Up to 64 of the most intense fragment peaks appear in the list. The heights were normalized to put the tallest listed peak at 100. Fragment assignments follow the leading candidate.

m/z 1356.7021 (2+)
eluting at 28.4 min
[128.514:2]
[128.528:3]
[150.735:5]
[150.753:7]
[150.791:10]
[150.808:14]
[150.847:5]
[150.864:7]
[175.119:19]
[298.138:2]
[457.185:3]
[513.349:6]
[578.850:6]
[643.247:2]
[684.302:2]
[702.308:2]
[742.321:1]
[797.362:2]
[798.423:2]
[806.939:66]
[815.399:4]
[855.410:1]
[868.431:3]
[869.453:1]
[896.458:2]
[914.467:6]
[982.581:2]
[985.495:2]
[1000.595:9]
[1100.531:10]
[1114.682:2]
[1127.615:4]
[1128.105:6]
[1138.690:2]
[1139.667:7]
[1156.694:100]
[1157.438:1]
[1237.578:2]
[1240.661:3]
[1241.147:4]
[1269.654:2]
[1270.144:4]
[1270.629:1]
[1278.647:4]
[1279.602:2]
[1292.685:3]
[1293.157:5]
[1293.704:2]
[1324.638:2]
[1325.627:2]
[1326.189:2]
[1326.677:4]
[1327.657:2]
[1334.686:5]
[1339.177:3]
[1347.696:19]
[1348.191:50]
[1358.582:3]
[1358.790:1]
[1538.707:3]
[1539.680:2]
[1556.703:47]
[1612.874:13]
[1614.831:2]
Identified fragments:
y1: 175.119
internal PEA: 298.138
internal DHGF: 457.185
y4: 513.349
b7-H2O: 684.302
b7: 702.308
y14-NH3 2+: 798.423
y14 2+: 806.939
b8: 815.399
b9-H2O: 896.458
b9: 914.467
b10: 985.495
b11: 1100.531
y21 2+: 1127.615
y10-NH3: 1139.667
y10: 1156.694
b12: 1237.578
y23 2+: 1240.661
b24 2+: 1269.654
prec-H2O 2+: 1347.696
prec-NH3 2+: 1348.191
b15-H2O: 1538.707
b15: 1556.703
y14: 1612.874
Suggested sequence: MTPEATALVADHGFDPVYGARPLKR
ID confidence: highly likely
Bond coverage: 11 of 24 | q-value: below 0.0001 | Precursor neutral mass: 2711.390 Da

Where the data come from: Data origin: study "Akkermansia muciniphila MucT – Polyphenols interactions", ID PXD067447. The sample derives from Akkermansia muciniphila ATCC BAA-835. Conditions of this sample: strain: MucT (ATCC BAA-835); material: cells; medium: basal medium; treatment: vehicle control; time: 21 h. Digested with trypsin. Setup: Orbitrap Exploris 480, HCD.